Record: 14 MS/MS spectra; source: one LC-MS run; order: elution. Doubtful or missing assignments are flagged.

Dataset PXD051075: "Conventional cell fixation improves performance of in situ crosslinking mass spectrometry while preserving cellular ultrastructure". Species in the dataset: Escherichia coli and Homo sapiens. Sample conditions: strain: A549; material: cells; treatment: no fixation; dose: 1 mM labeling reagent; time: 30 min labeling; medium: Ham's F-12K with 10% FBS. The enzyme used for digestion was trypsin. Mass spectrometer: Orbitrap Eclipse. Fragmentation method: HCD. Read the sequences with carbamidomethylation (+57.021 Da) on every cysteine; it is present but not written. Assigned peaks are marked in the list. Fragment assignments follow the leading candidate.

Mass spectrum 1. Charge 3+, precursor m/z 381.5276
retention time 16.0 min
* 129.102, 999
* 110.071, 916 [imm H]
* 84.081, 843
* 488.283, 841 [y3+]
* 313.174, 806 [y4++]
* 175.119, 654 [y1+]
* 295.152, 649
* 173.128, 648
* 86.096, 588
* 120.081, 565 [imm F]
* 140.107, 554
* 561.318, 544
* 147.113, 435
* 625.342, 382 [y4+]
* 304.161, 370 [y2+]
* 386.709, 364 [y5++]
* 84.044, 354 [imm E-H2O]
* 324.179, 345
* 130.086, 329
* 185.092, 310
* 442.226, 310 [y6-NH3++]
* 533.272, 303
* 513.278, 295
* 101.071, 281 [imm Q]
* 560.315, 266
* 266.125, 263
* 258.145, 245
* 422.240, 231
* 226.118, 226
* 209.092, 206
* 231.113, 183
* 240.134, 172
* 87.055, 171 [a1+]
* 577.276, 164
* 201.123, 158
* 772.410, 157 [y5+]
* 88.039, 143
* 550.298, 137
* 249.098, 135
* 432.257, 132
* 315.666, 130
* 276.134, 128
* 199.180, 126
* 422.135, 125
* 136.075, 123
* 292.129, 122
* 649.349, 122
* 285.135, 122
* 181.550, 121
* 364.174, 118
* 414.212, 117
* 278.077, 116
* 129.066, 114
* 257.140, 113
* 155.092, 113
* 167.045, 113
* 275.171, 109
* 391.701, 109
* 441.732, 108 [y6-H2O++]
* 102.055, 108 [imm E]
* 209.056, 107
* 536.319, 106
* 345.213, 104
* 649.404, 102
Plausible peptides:
* NQQFHK(prop)ER, probability 90%
Bond coverage: 5 of 7
Order taken from the database: N1-Q3

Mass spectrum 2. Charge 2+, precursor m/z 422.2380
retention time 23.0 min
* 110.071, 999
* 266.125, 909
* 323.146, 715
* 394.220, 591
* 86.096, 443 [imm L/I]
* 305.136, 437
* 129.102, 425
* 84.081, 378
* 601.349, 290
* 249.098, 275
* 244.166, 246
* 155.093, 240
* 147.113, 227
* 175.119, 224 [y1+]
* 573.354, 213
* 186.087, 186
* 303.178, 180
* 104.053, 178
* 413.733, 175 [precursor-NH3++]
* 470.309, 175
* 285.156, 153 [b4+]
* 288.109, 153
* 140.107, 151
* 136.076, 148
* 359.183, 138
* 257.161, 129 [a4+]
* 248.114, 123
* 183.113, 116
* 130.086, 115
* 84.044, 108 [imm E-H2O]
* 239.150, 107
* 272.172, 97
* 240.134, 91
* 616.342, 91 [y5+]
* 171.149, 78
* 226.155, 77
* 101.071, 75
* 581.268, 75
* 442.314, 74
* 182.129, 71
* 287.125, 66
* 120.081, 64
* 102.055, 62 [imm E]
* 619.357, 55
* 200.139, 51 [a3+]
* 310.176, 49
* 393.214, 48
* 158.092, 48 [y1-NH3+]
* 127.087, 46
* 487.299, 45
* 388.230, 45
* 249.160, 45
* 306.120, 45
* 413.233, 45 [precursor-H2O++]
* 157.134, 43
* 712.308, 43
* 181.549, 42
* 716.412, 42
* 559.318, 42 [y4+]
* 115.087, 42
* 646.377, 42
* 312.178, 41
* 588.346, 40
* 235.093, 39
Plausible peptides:
* LGGGEK(prop)AR, probability 35%

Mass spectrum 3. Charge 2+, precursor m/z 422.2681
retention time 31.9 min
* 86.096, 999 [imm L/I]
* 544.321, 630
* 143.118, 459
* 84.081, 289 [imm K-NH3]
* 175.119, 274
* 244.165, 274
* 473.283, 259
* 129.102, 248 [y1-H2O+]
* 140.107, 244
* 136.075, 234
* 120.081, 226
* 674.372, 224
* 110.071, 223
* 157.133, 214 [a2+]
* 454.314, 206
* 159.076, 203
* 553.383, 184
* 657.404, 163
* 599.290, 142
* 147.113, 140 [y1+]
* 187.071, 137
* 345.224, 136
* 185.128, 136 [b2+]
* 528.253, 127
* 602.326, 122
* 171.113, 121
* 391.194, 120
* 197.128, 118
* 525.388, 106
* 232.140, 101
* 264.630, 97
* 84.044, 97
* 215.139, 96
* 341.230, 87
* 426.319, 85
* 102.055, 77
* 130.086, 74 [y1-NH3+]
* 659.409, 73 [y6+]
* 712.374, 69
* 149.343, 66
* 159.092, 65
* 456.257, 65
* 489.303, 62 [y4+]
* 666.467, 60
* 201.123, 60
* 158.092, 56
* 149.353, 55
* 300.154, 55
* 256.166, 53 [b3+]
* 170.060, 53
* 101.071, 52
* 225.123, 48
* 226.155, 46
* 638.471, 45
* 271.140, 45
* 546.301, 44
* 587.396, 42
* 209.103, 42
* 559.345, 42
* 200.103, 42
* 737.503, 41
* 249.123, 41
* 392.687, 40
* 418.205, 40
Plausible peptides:
* ALAVASK(prop)K, probability 50%

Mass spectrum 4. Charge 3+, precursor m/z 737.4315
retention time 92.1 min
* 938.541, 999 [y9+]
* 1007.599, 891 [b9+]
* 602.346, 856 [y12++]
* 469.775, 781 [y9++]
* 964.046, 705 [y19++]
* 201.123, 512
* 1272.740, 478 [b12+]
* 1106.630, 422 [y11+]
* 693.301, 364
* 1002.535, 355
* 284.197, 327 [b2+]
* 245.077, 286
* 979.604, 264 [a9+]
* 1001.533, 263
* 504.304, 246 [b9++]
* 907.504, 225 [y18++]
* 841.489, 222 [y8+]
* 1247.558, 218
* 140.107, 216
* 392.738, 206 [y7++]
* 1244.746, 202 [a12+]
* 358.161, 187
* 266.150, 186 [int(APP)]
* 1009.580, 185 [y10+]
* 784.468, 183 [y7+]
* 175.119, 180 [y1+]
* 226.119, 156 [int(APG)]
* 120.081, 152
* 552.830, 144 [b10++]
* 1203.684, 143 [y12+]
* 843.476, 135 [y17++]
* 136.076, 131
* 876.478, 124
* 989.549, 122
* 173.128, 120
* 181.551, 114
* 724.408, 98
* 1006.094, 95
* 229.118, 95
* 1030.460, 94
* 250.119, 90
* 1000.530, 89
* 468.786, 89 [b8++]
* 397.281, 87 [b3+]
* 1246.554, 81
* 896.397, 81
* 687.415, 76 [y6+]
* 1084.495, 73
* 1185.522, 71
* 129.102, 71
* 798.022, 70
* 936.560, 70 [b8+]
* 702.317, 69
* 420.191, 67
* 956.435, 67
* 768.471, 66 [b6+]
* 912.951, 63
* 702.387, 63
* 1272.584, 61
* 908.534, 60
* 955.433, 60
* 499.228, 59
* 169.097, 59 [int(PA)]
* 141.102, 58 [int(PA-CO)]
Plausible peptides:
* VK(prop)LQSRPAAPPAPGPGQLTLR, probability 90%
Bond coverage: 13 of 20
Order taken from the database: V1-K2, S5-R6, P7-A8, G16-L20

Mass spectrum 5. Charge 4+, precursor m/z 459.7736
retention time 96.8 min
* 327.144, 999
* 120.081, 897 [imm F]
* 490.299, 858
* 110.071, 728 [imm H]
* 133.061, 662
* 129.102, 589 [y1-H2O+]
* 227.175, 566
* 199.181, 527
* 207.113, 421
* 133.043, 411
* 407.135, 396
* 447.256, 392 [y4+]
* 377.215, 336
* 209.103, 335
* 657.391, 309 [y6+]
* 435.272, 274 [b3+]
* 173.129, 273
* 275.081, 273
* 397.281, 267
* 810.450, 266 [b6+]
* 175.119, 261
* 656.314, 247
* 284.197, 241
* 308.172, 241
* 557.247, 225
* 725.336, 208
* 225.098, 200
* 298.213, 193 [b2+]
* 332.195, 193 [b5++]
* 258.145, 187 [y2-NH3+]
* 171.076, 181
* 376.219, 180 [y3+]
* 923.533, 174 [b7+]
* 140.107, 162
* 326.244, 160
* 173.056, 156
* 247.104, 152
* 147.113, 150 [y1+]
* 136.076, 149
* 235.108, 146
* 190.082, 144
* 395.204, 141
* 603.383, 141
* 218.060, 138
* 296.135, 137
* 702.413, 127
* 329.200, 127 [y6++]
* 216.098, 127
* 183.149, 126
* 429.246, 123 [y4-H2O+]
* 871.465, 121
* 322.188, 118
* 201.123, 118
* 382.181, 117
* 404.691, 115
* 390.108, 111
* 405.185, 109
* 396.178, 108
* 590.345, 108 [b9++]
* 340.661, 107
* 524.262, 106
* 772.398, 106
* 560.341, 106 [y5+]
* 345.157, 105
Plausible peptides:
* LK(prop)HLDFLKQPLATQK, probability 85%
Bond coverage: 10 of 14
Order taken from the database: L1-K2, L4-D5, K8-Q9, T13-Q14

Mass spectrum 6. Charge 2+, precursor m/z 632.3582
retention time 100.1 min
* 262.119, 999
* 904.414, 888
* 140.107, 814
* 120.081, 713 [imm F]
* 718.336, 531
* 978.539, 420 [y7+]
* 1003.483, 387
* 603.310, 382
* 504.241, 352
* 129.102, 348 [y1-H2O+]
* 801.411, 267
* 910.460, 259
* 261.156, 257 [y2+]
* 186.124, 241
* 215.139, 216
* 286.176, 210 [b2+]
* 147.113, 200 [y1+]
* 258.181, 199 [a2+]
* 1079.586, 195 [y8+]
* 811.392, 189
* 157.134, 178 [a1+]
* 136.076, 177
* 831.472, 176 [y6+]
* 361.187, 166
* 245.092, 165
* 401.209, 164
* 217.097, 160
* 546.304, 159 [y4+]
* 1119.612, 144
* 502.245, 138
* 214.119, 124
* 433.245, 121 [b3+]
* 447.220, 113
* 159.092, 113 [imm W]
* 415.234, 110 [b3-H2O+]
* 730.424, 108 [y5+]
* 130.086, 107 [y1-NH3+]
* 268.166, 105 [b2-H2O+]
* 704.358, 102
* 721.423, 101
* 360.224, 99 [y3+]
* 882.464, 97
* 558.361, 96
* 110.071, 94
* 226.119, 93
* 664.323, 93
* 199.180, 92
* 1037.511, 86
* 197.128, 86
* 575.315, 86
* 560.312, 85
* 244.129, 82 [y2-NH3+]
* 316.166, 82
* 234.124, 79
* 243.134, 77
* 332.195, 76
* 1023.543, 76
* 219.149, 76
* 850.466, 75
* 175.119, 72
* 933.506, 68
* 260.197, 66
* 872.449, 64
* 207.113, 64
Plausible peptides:
* K(prop)TFTK(prop)WVNK, probability 90%
Bond coverage: 8 of 8
Order taken from the database: none

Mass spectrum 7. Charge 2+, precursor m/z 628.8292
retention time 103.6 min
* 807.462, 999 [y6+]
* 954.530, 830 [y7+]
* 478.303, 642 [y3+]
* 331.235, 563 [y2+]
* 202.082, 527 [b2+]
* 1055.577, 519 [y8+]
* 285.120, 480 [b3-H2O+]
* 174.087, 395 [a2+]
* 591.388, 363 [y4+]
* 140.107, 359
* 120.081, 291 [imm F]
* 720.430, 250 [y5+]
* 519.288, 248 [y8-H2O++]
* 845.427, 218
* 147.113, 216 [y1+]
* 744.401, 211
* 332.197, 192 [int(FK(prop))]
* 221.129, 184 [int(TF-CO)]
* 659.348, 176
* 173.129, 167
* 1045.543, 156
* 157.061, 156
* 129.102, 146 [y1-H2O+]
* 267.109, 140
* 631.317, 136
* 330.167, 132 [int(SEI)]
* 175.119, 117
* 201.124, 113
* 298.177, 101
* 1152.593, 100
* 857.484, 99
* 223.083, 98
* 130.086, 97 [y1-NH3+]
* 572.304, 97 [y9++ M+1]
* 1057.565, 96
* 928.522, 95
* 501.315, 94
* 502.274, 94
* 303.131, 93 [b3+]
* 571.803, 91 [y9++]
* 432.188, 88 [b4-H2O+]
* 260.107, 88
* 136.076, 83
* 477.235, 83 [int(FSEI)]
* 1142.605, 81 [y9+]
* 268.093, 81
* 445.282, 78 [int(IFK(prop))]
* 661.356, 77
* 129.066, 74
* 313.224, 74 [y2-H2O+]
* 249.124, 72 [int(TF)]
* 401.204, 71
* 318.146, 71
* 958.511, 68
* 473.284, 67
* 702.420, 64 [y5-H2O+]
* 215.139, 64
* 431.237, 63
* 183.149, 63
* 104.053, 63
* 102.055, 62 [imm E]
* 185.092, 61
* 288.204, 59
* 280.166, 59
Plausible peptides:
* NSTFSEIFK(prop)K, probability 90%
Bond coverage: 9 of 9
Order taken from the database: none

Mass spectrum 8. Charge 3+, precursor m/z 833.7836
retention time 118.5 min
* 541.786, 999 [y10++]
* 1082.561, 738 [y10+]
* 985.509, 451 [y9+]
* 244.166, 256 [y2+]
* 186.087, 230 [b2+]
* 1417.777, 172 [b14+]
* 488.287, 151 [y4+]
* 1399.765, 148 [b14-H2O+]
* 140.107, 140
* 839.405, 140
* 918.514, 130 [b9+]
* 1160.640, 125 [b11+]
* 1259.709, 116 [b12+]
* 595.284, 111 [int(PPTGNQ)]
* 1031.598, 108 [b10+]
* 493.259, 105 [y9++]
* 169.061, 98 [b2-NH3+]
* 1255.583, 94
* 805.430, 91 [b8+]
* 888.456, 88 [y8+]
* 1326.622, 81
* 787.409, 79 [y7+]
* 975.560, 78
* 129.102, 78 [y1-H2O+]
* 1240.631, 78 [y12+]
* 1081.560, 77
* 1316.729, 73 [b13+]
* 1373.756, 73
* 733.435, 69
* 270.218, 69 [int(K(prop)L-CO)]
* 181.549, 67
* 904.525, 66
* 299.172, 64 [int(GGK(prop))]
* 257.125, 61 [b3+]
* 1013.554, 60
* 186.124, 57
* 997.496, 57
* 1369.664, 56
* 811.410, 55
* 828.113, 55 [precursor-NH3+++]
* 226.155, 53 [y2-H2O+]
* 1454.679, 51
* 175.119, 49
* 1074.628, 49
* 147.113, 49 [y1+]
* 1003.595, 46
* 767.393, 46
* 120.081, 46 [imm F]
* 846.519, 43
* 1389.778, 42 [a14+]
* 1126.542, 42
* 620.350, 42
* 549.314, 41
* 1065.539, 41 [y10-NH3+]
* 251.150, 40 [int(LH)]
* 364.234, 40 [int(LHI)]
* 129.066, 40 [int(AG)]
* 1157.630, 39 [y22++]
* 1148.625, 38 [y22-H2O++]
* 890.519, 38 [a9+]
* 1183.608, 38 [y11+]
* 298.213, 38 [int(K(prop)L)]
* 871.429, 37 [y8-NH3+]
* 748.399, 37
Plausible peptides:
* GQAGGK(prop)LHIIEVGTPPTGNQPFPK, probability 90%
Bond coverage: 15 of 23
Order taken from the database: G1-Q2, G4-H8, G18-Q20, P21-F22

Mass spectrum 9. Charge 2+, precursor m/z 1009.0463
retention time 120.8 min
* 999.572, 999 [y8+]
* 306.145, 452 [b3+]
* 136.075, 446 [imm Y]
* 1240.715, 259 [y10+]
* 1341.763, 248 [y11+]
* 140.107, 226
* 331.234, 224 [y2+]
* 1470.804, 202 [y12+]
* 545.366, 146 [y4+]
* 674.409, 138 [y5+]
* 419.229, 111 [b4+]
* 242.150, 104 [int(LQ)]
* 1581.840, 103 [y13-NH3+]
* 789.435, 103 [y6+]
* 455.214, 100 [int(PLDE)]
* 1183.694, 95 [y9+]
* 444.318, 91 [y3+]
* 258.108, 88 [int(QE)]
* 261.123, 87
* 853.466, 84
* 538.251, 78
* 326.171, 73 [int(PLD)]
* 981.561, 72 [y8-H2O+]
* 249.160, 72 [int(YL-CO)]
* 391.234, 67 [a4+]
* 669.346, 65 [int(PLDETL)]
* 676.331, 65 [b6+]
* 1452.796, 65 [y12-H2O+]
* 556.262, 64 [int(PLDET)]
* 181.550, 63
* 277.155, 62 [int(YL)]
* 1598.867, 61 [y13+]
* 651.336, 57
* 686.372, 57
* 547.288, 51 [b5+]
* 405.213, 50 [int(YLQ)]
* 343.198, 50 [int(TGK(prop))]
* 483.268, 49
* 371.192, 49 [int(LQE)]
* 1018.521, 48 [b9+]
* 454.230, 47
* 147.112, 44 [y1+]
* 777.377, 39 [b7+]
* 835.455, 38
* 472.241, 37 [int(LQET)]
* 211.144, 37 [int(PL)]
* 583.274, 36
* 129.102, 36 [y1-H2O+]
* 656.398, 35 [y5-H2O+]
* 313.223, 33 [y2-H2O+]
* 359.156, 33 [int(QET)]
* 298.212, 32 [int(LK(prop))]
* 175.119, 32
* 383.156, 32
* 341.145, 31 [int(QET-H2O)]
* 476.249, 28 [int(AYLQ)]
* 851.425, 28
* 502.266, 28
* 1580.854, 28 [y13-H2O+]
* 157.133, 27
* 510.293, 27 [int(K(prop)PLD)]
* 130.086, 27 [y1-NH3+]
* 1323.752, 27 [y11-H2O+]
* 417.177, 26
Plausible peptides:
* AAYLQETGK(prop)PLDETLK(prop)K, probability 90%
Bond coverage: 13 of 16
Order taken from the database: A1-Y3, P10-L11

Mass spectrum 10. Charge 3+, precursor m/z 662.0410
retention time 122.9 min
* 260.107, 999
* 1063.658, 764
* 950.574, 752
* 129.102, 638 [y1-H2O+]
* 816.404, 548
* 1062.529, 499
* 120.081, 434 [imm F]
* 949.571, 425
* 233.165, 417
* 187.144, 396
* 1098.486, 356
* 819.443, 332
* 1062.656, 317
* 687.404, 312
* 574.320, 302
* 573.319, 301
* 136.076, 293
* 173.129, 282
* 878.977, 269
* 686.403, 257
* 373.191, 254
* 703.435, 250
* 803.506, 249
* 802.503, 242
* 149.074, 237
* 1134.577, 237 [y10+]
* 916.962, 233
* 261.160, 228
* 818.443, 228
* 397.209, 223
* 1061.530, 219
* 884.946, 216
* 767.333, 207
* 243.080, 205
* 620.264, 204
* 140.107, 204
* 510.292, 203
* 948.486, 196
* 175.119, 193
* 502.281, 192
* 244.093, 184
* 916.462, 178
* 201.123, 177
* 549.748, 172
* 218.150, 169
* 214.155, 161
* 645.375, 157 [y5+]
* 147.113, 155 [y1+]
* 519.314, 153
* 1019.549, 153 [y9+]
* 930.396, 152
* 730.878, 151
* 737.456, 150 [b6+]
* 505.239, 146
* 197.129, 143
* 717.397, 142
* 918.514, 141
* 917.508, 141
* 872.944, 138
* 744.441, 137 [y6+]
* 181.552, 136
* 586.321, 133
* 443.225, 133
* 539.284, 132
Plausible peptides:
* K(prop)VPDKLLDSSTVTHLFK, probability 20%
* KVPDK(prop)LLDSSTVTHLFK, probability 15%
Localization is not certain.

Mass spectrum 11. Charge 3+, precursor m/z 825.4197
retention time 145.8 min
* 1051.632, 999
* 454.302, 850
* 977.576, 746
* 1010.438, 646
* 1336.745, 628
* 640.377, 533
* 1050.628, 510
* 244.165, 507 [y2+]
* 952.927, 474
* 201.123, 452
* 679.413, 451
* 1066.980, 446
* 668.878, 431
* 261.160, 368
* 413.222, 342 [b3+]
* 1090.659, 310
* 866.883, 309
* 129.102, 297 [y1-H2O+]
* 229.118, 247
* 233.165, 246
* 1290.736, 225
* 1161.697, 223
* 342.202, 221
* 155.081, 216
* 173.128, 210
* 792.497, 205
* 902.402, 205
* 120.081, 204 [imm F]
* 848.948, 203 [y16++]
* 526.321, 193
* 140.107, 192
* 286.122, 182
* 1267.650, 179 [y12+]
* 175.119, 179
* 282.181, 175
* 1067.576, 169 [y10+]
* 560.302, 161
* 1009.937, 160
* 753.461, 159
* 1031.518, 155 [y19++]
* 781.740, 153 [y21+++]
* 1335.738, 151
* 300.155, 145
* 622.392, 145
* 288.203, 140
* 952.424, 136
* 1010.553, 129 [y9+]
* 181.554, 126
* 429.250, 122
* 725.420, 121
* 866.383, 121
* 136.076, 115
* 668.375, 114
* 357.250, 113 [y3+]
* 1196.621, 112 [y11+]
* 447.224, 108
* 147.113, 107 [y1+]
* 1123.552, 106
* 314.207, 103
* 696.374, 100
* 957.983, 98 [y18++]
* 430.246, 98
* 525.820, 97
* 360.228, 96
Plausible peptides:
* MPK(prop)FSMPGFKAEGPEVDVNLPK, probability 40%

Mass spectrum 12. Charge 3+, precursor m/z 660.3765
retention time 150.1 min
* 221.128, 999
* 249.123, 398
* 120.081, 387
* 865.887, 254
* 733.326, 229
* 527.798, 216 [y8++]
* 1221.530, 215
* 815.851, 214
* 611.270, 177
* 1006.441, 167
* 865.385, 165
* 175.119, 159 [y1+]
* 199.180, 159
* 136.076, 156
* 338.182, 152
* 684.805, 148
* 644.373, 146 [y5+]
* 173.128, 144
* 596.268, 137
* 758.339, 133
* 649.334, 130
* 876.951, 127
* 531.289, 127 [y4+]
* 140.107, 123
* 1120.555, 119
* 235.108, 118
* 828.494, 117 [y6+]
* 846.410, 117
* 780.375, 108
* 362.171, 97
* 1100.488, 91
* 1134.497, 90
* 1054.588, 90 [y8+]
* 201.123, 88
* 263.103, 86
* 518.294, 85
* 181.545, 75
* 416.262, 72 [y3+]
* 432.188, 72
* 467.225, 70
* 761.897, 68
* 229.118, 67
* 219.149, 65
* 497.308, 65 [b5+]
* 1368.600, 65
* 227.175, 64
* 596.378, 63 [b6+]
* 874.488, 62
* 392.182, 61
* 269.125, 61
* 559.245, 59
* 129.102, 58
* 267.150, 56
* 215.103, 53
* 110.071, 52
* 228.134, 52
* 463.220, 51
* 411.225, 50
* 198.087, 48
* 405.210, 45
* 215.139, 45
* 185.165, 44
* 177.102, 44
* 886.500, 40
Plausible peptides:
* LGVQVVITDPEK(prop)LDQIR, probability 40%

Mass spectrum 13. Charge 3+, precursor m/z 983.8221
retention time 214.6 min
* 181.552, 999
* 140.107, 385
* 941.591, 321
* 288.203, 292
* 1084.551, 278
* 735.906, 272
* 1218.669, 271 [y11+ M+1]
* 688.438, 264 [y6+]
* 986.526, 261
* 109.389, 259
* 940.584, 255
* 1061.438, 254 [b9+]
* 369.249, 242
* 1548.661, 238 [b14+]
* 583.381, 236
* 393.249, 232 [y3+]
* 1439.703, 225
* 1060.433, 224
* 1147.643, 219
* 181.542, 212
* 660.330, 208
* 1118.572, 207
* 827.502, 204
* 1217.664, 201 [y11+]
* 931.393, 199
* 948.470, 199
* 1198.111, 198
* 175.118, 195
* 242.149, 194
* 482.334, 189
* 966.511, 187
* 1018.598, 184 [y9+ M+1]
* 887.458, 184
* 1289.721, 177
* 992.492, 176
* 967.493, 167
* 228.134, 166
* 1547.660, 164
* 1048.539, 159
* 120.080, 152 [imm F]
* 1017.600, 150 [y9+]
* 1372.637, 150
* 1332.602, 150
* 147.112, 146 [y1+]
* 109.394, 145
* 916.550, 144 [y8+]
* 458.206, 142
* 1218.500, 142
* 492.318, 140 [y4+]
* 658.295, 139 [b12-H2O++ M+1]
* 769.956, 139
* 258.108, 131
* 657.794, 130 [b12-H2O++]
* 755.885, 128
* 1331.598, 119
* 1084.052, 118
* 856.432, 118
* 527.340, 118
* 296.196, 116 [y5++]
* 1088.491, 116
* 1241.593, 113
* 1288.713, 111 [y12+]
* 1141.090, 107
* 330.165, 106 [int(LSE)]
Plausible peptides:
* (carb)-SCEDGRALEGTLSELAAETDLPVVFVK, probability 25%

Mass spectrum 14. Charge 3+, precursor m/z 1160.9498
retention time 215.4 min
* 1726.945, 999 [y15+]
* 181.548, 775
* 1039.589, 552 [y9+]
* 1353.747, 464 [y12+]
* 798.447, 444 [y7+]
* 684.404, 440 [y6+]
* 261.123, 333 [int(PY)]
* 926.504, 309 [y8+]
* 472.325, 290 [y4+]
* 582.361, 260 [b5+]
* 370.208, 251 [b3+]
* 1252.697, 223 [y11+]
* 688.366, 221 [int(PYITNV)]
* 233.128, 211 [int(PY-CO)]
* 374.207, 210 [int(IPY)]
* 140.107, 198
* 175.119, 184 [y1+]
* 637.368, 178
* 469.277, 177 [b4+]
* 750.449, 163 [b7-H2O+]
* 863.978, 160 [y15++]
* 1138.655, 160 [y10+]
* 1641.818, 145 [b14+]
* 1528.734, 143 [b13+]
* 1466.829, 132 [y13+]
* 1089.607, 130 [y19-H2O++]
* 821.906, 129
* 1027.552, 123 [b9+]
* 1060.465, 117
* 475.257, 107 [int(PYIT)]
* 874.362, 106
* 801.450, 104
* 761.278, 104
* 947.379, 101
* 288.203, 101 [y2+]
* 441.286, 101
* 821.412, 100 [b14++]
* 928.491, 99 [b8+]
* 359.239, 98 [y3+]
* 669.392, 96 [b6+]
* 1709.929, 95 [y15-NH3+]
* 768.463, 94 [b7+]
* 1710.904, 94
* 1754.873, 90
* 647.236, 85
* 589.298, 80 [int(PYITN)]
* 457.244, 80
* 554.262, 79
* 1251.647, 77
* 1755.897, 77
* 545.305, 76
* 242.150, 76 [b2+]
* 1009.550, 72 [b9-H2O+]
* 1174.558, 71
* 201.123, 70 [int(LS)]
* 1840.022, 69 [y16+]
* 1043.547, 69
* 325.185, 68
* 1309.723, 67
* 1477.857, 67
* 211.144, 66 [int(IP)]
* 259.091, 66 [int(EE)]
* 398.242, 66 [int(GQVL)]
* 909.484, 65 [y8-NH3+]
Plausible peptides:
* K(prop)GQVLSVCVEEENIIPYITNVLQNPDLALR, probability 70%
* (prop)-KGQVLSVCVEEENIIPYITNVLQNPDLALR, probability 20%
Localization is not certain.